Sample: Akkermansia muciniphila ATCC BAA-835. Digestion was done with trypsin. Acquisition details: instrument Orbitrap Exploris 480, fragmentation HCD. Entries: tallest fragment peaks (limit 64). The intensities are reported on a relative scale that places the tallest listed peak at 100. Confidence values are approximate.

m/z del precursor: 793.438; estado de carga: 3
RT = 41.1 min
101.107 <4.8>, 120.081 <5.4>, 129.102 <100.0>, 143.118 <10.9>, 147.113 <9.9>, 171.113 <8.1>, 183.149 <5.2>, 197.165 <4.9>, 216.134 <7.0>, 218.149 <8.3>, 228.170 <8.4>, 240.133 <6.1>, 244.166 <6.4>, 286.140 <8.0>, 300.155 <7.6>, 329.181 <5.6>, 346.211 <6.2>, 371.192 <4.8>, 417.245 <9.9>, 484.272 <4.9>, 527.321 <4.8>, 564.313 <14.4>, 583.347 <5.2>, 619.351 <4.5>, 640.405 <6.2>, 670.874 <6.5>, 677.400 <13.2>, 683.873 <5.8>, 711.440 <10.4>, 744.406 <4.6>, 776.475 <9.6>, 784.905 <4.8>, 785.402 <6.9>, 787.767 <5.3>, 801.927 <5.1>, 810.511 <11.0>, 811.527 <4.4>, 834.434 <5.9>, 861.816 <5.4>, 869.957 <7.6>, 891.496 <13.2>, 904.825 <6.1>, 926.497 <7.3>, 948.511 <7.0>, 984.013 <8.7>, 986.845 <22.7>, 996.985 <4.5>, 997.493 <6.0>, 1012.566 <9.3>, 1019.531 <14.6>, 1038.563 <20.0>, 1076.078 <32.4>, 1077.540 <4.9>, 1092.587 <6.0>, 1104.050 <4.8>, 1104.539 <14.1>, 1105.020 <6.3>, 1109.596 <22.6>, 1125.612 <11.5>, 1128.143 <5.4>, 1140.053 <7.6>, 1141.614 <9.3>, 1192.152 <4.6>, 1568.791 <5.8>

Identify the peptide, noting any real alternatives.
1) KVLADLAVSDEKAFDVIFAQAK, 99%

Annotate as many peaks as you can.
147.11 = y(1) | 218.15 = y(2) | 346.21 = y(3) | 417.25 = y(4) | 564.31 = y(5) | 677.40 = y(6) | 776.48 = y(7) | 891.50 = y(8) | 1038.56 = y(9) | 1109.60 = y(10) | 619.35 = y(11)²⁺ | 683.87 = y(12)²⁺ | 1568.79 = y(14) | 784.91 = y(14)²⁺ | 834.43 = y(15)²⁺ | 869.96 = y(16)²⁺ | 926.50 = y(17)²⁺ | 984.01 = y(18)²⁺ | 1019.53 = y(19)²⁺ | 1076.08 = y(20)²⁺ | 1125.61 = y(21)²⁺ | 228.17 = b(2) | 527.32 = b(5) | 640.41 = b(6) | 711.44 = b(7) | 810.51 = b(8) | 1012.57 = b(10) | 1141.61 = b(11) | 670.87 = b(13)²⁺ | 744.41 = b(14)²⁺ | 801.93 = b(15)²⁺ | 129.10 = y(1)-H2O | 329.18 = y(3)-NH3 | 1092.59 = y(10)-NH3 | 101.11 = a(1) | 787.77 = precursor-NH3³⁺ | 143.12 = int AV-CO | 171.11 = int AV | 300.16 = int LAD | 371.19 = int ADLA | 120.08 = F immonium | 785.40 = y(14)²⁺+i

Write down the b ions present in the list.
b2, b5, b6, b7, b8, b10, b11, b13, b14 and b15.

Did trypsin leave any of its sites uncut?
2, namely after K1 and K12.

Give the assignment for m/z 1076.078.
At m/z 1076.078: y(20)²⁺, corresponding to the last 20 residues (LADLAVSDEKAFDVIFAQAK), charge 2+.